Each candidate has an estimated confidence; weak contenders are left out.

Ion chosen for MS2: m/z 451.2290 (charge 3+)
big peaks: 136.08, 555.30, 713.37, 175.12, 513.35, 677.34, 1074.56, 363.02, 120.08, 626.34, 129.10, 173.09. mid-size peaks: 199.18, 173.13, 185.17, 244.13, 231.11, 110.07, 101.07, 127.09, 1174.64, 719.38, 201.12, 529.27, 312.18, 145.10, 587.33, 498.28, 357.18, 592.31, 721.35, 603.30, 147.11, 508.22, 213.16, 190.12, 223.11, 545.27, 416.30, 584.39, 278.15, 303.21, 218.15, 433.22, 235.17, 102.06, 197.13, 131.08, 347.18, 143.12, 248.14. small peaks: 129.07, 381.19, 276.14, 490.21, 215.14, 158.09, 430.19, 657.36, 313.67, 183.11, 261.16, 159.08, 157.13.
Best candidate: QFYSLSAGSVHR (confidence 0.99)
Theoretical neutral mass: 1350.6680 Da
Precursor error: -2.1 ppm
Bond coverage: 7 of 11
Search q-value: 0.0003
Taxon: Enterobacter cloacae
Precursor neutral mass: 1350.665 Da
Order not shown by the fragments: Q1-F2, Y3-L5, S9-V10
Fragment ions:
* 101.07 = a1+
* 110.07 = imm(H)
* 120.08 = imm(F)
* 136.08 = imm(Y)
* 158.09 = y1-NH3+
* 175.12 = y1+
* 244.13 = int. GSV
* 248.14 = a2+
* 276.14 = b2+
* 278.15 = y5++
* 312.18 = y2+
* 313.67 = y6++
* 381.19 = int. GSVH
* 498.28 = y4+
* 508.22 = b4-H2O+
* 555.30 = y5+
* 626.34 = y6+
* 713.37 = y7+

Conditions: The origin of the sample is Enterobacter cloacae. Sample conditions: strain: ATCC 23355; material: cell lysate; extract: streptavidin enrichment of click-labelled proteins. The proteins underwent trypsin digestion. Acquired on Q Exactive Plus. Fragments with a clear isotope pattern were recalculated as singly charged ions.